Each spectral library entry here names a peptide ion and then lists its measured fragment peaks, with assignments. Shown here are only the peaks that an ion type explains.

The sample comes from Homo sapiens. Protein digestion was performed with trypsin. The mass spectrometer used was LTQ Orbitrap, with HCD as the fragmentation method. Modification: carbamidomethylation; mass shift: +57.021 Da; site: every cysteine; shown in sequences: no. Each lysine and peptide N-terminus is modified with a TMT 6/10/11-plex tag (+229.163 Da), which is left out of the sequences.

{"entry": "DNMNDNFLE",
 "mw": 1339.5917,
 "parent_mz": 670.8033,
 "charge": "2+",
 "ions": [[102.055, 2, "E immonium"], [104.053, 3, "M immonium"], [120.081, 64, "F immonium"], [148.061, 13, "y1"], [202.082, 2, "int ND-CO"], [230.077, 10, "int ND"], [230.170, 6, "cleaved tag"], [261.145, 16, "y2"], [345.196, 8, "b1"], [459.240, 27, "b2"], [562.286, 4, "a3"], [590.279, 24, "b3"], [704.323, 22, "b4"], [819.349, 53, "b5"], [905.398, 8, "a6"], [916.366, 7, "b6-NH3"], [933.392, 100, "b6"], [1052.468, 22, "a7"], [1063.433, 3, "b7-NH3"], [1080.457, 21, "b7"]]}
Assignment confidence: high, 99%